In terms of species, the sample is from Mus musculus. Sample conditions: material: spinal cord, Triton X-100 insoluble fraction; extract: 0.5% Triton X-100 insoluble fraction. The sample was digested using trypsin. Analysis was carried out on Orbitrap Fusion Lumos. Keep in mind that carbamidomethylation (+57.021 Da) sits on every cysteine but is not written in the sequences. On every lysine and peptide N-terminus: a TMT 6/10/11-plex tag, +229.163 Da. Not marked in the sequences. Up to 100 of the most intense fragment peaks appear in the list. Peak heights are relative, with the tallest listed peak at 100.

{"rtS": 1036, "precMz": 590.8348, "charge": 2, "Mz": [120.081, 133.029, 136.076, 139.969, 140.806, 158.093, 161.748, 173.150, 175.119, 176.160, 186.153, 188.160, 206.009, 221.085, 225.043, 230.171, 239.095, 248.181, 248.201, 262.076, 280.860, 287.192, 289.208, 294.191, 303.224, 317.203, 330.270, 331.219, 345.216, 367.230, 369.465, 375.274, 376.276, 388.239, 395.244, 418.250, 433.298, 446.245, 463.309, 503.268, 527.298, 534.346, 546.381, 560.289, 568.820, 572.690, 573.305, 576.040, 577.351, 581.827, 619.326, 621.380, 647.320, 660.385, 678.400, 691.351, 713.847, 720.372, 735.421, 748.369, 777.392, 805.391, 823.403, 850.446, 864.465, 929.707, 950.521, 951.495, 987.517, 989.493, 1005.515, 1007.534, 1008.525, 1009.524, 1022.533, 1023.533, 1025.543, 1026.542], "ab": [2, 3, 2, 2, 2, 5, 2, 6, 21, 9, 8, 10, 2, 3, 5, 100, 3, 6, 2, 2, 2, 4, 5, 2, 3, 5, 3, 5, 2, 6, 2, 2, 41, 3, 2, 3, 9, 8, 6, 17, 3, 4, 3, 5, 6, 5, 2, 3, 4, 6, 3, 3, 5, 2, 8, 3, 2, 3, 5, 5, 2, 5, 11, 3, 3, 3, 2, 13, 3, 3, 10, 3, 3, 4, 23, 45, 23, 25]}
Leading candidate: SENSTGK
How sure: almost certain
Other contenders: none
Calculated mass: 1179.6501 Da
Precursor mass error: +4.2 ppm
Matched intensity: 37%
Bonds covered: 6 of 6
Taxon: Mus musculus
Measured neutral mass: 1179.655 Da
What each peak is:
230.171  cleaved tag
289.208  a1
317.203  b1
376.276  y1
418.250  a2
433.298  y2
446.245  b2
534.346  y3
560.289  b3
581.827  prec-H2O++
619.326  a4
621.380  y4
647.320  b4
720.372  a5
735.421  y5
748.369  b5
777.392  a6
805.391  b6
864.465  y6